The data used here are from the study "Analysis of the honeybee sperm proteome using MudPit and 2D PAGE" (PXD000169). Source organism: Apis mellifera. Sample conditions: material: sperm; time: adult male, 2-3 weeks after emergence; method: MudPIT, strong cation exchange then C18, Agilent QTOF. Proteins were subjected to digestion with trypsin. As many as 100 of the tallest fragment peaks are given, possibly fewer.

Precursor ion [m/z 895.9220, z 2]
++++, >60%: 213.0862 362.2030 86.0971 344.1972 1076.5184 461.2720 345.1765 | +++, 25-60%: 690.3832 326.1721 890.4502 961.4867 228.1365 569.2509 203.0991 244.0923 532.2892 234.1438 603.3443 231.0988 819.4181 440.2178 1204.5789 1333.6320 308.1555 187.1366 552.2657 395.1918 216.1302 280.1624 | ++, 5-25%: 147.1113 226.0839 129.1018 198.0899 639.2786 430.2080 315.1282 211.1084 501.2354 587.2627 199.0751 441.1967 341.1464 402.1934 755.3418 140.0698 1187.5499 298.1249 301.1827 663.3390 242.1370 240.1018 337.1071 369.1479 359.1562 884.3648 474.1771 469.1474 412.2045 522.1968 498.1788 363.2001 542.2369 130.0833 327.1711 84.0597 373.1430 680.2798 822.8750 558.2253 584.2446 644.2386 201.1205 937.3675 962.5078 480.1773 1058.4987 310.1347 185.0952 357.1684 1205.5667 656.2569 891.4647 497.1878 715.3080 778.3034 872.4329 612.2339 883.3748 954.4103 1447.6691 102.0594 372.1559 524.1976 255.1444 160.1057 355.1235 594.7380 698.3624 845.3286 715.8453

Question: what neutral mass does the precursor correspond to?
In daltons, 1789.829, from (m/z − 1.00728) × 2.

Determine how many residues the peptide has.
17 residues.

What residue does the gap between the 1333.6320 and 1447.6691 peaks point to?
The distance between the peaks is 114.0371, which fits the residue mass of asparagine (N), 114.0429.

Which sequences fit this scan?
ETLNEQDAAESAAVQSK
How sure: confident, 99%

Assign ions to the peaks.
y1 = 147.11 | y2 = 234.14 | y3 = 362.20 | y4 = 461.27 | y5 = 532.29 | y6 = 603.34 | y7 = 690.38 | y8 = 819.42 | y9 = 890.45 | y10 = 961.49 | y11 = 1076.52 | y12 = 1204.58 | y13 = 1333.63 | y14 = 1447.67 | b2 = 231.10 | b5 = 587.26 | b6 = 715.31 | y1-H2O = 129.10 | y1-NH3 = 130.08 | y2-H2O = 216.13 | y3-H2O = 344.20 | y3-NH3 = 345.18 | y9-H2O = 872.43 | y11-H2O = 1058.50 | y12-NH3 = 1187.55 | y14-NH3 2+ = 715.85 | y16-NH3 2+ = 822.88 | b2-H2O = 213.09 | b3-H2O = 326.17 | b4-H2O = 440.22 | b4-NH3 = 441.20 | b5-H2O = 569.25 | b8-H2O = 883.37 | b8-NH3 = 884.36 | b9-H2O = 954.41 | a2 = 203.10 | int NE-H2O = 226.08 | int LN = 228.14 | int NE = 244.09 | int QDA = 315.13 | int AAES = 359.16 | int NEQ = 372.16 | L/I immonium = 86.10 | b3-H2O isotope = 327.17 | y3 isotope = 363.20 | y9 isotope = 891.46 | y12 isotope = 1205.57

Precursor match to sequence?
We calculate m/z 895.9238, so the error is -2.0 ppm.